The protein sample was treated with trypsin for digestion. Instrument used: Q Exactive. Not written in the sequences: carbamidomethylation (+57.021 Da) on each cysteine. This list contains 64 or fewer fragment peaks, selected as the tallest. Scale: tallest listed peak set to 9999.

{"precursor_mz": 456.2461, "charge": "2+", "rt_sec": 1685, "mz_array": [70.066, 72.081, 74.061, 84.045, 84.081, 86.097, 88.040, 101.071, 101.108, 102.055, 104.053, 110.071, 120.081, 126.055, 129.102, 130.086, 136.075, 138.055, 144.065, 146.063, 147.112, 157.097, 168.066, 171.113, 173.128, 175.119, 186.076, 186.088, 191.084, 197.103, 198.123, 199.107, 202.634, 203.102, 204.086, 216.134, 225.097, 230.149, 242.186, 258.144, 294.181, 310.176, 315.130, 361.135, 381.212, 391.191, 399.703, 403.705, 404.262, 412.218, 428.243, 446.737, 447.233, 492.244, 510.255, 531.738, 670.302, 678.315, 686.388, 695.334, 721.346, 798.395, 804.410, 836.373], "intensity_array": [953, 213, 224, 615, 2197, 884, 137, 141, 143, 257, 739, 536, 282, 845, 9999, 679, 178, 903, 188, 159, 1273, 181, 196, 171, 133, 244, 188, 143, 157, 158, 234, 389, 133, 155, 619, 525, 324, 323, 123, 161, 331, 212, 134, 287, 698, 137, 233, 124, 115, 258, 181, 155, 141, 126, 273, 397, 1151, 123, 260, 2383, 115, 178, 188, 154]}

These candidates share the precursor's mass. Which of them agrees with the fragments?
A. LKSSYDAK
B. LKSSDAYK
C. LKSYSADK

B - LKSSDAYK.

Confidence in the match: 0.98
Ion assignments: 147.112 is y1, 310.176 is y2, 381.212 is y3, 670.302 is y6, 798.395 is y7, 399.703 is y7 2+, 242.186 is b2, 129.102 is y1-H2O, 130.086 is y1-NH3, 391.191 is y7-NH3 2+, 84.081 is K-NH3 immonium, 86.097 is L/I immonium, 88.040 is D immonium, 101.108 is K immonium, 136.075 is Y immonium